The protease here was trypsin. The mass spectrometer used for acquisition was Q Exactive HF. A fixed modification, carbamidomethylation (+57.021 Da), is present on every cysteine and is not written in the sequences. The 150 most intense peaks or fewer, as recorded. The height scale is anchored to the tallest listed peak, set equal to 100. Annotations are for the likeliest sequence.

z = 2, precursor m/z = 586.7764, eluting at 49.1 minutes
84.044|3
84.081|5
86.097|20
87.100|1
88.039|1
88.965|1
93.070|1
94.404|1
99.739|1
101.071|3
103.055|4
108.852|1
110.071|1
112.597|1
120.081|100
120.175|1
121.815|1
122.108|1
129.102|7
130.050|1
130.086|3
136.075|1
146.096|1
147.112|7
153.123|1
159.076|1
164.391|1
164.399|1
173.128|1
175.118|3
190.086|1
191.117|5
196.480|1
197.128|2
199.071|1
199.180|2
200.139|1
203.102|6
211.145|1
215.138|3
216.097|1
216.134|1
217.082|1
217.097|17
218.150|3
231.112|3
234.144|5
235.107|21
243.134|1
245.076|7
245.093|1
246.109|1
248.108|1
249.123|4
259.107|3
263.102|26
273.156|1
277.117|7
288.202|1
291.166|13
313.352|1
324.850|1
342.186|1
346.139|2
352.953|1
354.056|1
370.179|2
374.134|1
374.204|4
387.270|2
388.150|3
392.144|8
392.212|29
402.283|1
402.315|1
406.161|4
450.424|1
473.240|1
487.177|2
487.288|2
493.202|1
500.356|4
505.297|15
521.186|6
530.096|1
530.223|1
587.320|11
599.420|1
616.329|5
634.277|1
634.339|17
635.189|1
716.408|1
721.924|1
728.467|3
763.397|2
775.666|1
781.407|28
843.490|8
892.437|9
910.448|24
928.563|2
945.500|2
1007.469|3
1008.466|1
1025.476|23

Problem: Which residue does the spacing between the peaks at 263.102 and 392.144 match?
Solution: Observed difference: 129.042. Matching residue: glutamate (E). Residue mass: 129.043.

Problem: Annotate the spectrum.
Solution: 147.112 (y1+ +K), 234.144 (y2+ +S), 291.166 (y3+ +G), 392.212 (y4+ +T), 505.297 (y5+ +I), 634.339 (y6+ +E), 781.407 (y7+ +F), 910.448 (y8+ +E), 1025.476 (y9+ +D), 263.102 (b2+ +FD), 392.144 (b3+ +E), 129.102 (y1-H2O+), 130.086 (y1-NH3+), 216.134 (y2-H2O+), 273.156 (y3-H2O+), 374.204 (y4-H2O+), 487.288 (y5-H2O+), 616.329 (y6-H2O+), 763.397 (y7-H2O+), 892.437 (y8-H2O+), 1007.469 (y9-H2O+), 245.093 (b2-H2O+), 374.134 (b3-H2O+), 235.107 (a2+), 159.076 (int. TG), 197.128 (int. IT-H2O), 215.138 (int. IT), 217.082 (int. DE-CO), 243.134 (int. EI), 245.076 (int. DE), 246.109 (int. TGS), 249.123 (int. EF-CO), 259.107 (int. EF-H2O), 277.117 (int. EF), 388.150 (int. EFE-H2O), 406.161 (int. EFE), 521.186 (int. DEFE), 84.044 (imm(E-H2O)), 84.081 (imm(K-NH3)), 86.097 (imm(L/I)), 88.039 (imm(D)), 120.081 (imm(F)), 87.100 (imm(L/I) M+1), 1008.466 (y9-H2O+ M+1)

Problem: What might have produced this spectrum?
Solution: FDEFEITGSK
Posterior probability: 0.99
Alternative assignments: none in contention

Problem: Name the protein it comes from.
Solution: Calcium-transporting ATPase (SMA1, Q27779), residues 384 to 393.